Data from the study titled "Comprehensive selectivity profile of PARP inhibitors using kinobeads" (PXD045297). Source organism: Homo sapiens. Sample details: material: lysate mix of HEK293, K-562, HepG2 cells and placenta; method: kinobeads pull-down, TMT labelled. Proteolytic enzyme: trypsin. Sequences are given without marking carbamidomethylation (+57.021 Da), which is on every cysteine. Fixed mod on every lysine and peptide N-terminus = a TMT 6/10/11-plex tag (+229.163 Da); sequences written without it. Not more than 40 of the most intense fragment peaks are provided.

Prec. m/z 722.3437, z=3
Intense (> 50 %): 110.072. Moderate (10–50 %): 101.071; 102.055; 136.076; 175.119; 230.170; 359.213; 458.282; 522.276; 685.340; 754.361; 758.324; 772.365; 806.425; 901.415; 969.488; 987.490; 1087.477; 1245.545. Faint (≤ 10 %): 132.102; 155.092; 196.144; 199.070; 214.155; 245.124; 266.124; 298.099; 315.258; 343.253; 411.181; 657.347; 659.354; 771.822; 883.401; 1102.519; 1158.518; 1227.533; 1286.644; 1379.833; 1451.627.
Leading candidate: EYYSEADASHCIHQIL (confidence 0.99)
PTMs: only the fixed ones
Formula: C92[13C]4H142N23[15N]O31S
Share of listed intensity explained: 69%
Cleavages seen: 10 of 15
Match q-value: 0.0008
Species: Homo sapiens
Neutral mass: 2164.009 Da
Peptide ends: one end was not made by the enzyme
Fragment matches: Imm-H = 110.07, Imm-Y = 136.08, intact tag = 230.17, b3 = 685.34, b2 = 522.28, Imm-Q = 101.07, b7 = 1087.48, b1 = 359.21, b5 = 901.42, b4 = 772.37, Imm-E = 102.06, b4-H2O = 754.36, b9 = 1245.55, internal HCI = 411.18, b5-H2O = 883.40, y1 = 132.10, internal HQ = 266.12, b11^2 = 771.82, b8 = 1158.52, internal HC = 298.10, a3 = 657.35, b9-H2O = 1227.53